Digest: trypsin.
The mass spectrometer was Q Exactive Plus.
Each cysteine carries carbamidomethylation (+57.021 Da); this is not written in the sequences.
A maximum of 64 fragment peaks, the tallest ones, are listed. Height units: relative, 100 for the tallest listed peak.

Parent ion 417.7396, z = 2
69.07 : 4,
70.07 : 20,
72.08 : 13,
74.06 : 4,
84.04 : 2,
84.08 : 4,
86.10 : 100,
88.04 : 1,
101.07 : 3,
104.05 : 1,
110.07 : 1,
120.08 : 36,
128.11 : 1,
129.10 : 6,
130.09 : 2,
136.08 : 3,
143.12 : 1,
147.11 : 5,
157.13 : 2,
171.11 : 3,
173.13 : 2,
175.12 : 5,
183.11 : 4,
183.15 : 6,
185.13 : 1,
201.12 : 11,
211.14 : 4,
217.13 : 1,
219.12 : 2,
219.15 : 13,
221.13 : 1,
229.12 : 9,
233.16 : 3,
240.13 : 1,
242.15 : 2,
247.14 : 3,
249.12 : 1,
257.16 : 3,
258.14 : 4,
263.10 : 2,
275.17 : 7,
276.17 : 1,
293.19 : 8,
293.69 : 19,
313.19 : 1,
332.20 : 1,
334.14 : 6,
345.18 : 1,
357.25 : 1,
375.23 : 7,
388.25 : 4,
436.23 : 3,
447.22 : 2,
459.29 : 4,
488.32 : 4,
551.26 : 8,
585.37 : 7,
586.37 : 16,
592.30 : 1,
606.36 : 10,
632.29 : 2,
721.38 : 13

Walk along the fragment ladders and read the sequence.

The precursor ion at m/z 417.7396 carries charge 2+, so its neutral mass is 833.465 Da.

y series, read from the C-terminus, starting from water plus a proton (19.018):
y1 147.11: +128.09 = K
y2 275.17: +128.06 = Q
y3 388.25: +113.08 = L/I
y4 459.29: +71.04 = A
y5 606.36: +147.07 = F
y6 721.38: +115.02 = D
What remains between the final y ion and the whole peptide (MH+)? 113.09 = L/I

Reading from the N-terminal end, the b series starts at a proton (1.007):
b2 229.12: +228.11 = a gap, perhaps D + L/I, or E + V, or M + P
b4 447.22: +218.10 = a gap, perhaps A + F
From the last b ion to the whole peptide (MH+, less water): 369.24 = a gap, left open

The matched sequence, IDFALQK, has a theoretical mass of 833.465 Da. Caveat: nothing in these steps tells L from I.

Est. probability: 99%
Identified fragments: 84.04 [imm(Q-NH3)]; 84.08 [imm(K-NH3)]; 86.10 [imm(L/I)]; 88.04 [imm(D)]; 101.07 [imm(Q)]; 120.08 [imm(F)]; 129.10 [y1-H2O]; 130.09 [y1-NH3]; 147.11 [y1]; 157.13 [AL-CO internal]; 185.13 [AL internal]; 201.12 [a2]; 229.12 [b2]; 242.15 [LQ internal]; 257.16 [y2-H2O]; 258.14 [y2-NH3]; 263.10 [DF internal]; 275.17 [y2]; 313.19 [ALQ internal]; 332.20 [FAL internal]; 334.14 [DFA internal]; 388.25 [y3]; 447.22 [b4]; 459.29 [y4]; 606.36 [y5]; 721.38 [y6]